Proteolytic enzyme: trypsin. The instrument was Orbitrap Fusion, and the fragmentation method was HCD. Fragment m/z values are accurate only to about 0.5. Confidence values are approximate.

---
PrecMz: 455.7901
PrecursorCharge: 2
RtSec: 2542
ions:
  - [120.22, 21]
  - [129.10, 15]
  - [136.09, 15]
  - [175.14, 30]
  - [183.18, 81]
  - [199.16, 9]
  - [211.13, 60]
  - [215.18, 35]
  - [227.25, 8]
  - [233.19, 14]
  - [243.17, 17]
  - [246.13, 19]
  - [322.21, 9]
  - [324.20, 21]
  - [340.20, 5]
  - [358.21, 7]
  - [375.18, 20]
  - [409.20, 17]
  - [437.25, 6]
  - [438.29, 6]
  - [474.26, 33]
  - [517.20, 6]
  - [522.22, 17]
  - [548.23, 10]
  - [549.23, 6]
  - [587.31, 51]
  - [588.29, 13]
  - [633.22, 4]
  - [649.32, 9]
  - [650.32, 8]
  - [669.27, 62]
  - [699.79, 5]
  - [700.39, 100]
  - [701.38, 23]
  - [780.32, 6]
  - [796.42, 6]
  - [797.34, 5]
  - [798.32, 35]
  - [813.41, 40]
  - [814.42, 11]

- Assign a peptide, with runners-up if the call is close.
  PLLLVAER
Est. probability: 99%

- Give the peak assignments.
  [(700.39, "y6+"), (183.18, "a2+"), (211.13, "b2+"), (587.31, "y5+"), (813.41, "y7+"), (474.26, "y4+"), (175.14, "y1+"), (701.38, "y6+ isotope"), (324.20, "b3+"), (375.18, "y3+"), (588.29, "y5+ isotope"), (814.42, "y7+ isotope"), (358.21, "y3-NH3+"), (437.25, "b4+"), (796.42, "y7-NH3+")]

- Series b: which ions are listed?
  b2, b3 and b4.

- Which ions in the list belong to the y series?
  y1, y3, y4, y5, y6 and y7.